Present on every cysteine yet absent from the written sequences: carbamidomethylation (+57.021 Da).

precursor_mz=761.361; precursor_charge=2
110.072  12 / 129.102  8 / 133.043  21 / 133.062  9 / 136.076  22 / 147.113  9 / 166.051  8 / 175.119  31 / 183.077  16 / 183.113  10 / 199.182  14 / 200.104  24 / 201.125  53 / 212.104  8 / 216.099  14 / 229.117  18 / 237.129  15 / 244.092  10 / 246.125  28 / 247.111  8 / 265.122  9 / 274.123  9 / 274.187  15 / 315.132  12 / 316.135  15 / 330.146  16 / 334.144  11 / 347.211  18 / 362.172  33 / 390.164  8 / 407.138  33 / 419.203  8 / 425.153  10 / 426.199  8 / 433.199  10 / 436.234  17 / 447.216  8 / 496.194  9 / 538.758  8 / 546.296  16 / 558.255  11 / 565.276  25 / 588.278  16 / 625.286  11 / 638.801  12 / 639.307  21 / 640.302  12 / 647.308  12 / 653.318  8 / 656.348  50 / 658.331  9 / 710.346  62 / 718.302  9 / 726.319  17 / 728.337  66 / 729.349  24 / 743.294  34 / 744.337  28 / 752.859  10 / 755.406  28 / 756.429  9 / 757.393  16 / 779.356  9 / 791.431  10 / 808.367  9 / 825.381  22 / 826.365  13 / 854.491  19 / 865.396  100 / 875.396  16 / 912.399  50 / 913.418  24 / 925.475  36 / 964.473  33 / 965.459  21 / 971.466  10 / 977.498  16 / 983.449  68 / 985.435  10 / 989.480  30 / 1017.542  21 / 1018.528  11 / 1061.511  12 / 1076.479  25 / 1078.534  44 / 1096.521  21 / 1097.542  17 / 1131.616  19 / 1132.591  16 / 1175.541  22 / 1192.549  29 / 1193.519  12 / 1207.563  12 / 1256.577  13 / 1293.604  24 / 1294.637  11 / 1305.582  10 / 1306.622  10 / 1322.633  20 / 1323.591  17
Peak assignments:
110.072	imm. H
136.076	imm. Y
175.119	y1
201.125	a2
229.117	b2
419.203	y3-NH3
426.199	b4-H2O
433.199	y6++
436.234	y3
558.255	b5
565.276	y4
638.801	y10-NH3++
639.307	b6-H2O
640.302	b6-NH3
647.308	y10++
728.337	y5
752.859	precursor-NH3++
865.396	y6
964.473	y7
1175.541	y9-NH3
1192.549	y9
1293.604	y10
Best candidate: DITNNVHYENFR
Estimated probability: 0.99
Modifications: none; Chemical formula: C66H96N20O22; Theoretical neutral mass: 1520.7008 Da; Explained intensity: 28%; Cleavages seen: 8 of 11; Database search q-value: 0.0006; Neutral mass: 1520.707 Da; Order not shown by the fragments: D1-I2, N10-F11

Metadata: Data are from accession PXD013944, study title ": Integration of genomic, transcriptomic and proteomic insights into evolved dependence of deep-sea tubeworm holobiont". Recorded for this sample: organism: Paraescarpia echinospica with endosymbiont; material: trophosome; setting: deep-sea cold seep. The enzyme used for digestion was trypsin. Acquisition instrument: LTQ Orbitrap.